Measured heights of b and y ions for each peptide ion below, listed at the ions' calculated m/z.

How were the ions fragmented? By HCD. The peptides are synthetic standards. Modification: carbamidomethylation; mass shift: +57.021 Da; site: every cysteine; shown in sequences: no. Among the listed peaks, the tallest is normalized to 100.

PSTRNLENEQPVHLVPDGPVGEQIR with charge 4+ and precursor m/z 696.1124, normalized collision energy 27
602.326|100 y5
857.947|65 b15²⁺
534.278|51 y10²⁺
992.498|40 b18²⁺
992.516|40 y18²⁺
501.583|38 b13³⁺
1067.548|34 y10
539.278|30 b14³⁺
399.727|29 y7²⁺
701.394|24 y6
808.413|22 b14²⁺
572.301|16 b15³⁺
585.281|15 b10²⁺
798.447|14 y7
855.468|14 y8
521.252|11 b9²⁺
545.304|11 y4
428.238|10 y8²⁺
175.119|9 y1
416.262|9 y3
683.341|8 b12²⁺
970.495|8 y9
456.730|7 b8²⁺
662.001|7 b18³⁺
866.453|6 y23³⁺
806.944|5 y15²⁺
963.987|5 b17²⁺
1166.616|4 y11
185.092|4 b2
912.453|3 b8
335.188|3 b6²⁺
288.203|3 y2
1169.555|3 b10
758.418|2 y14²⁺
1365.676|2 b12
633.807|2 b11²⁺
301.666|2 y5²⁺
583.812|2 y11²⁺
727.375|2 b20³⁺
556.284|2 b5

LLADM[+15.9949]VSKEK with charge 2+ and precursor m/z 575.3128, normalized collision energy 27
923.450|100 y8
462.229|74 y8²⁺
227.175|62 b2
518.771|59 y9²⁺
852.413|26 y7
491.282|15 y4
737.386|12 y6
147.113|11 y1
1003.513|9 b9
298.213|9 b3
590.351|9 y5
413.239|8 b4
1036.534|7 y9
426.710|7 y7²⁺
276.155|6 y2
404.250|5 y3
659.343|4 b6
874.470|3 b8
369.197|3 y6²⁺
560.275|2 b5
746.375|2 b7
502.260|1 b9²⁺

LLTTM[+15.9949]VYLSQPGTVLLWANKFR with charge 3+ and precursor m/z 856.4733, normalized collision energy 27
947.023|100 y16²⁺
701.404|52 y12²⁺
808.949|50 y14²⁺
996.557|47 y17²⁺
865.491|40 y15²⁺
1401.800|37 y12
227.175|30 b2
821.442|21 y6
1070.075|19 y18²⁺
1171.122|17 y20²⁺
1120.598|15 y19²⁺
838.438|14 b7
934.526|13 y7
635.362|13 y5
765.433|11 y13²⁺
1047.610|10 y8
328.223|9 b3
576.306|7 b5
675.375|7 b6
1038.554|7 b9
1166.613|5 b10
175.119|5 y1
564.325|5 y4
652.877|4 y11²⁺